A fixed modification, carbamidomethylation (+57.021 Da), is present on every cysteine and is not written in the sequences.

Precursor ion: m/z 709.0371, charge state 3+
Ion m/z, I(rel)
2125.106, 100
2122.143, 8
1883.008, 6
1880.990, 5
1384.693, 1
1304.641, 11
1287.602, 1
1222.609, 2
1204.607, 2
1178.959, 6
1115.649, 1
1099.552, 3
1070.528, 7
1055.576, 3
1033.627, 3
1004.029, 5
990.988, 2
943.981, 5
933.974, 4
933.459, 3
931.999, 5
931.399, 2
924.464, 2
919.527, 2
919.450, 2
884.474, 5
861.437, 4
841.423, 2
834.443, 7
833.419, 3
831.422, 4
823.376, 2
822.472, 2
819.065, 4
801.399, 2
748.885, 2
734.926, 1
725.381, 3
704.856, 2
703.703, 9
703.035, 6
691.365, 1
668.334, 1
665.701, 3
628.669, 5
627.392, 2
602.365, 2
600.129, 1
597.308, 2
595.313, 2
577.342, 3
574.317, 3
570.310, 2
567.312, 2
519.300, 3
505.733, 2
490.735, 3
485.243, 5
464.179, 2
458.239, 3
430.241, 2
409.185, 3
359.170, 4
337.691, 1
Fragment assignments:
mz,ion
602.365,y5
485.243,y8 2+ +HDD
1070.528,y9 +T
1304.641,y11 +PH
834.443,y14 2+ +HLL
1880.990,y16 +NV
359.170,b3 +MLN
458.239,b4 +V
595.313,b5 +H
1055.576,b9
704.856,b12 2+ +THD
933.459,b16 2+
1287.602,y11-NH3
931.999,y16-H2O 2+
691.365,b6-NH3
570.310,b10-NH3 2+
831.422,b15-H2O 2+
924.464,b16-H2O 2+
703.035,precursor-H2O 3+
2125.106,precursor
Putative IDs:
1. MLNVHLLPHTHDDVGWLK [almost certain]
Modifications: none
Formula: C97H149N27O25S
Calculated monoisotopic mass: 2124.0939 Da
Protein match: Lysosomal alpha-mannosidase (MAN2B1, O00754)
Protein positions: 62-79
Organism: Homo sapiens
Observed mass: 2124.089 Da
Termini: one end was not made by the enzyme
Residues the ladder does not order: M1-L2, P8-H9, H11-D12, V14-W16, L17-K18

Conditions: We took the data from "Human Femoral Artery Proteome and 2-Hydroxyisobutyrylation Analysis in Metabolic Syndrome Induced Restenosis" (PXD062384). Taxonomy: Homo sapiens. Digested with trypsin. The instrument used was timsTOF Pro. Charge deconvolution was applied to those fragments whose charge was readable.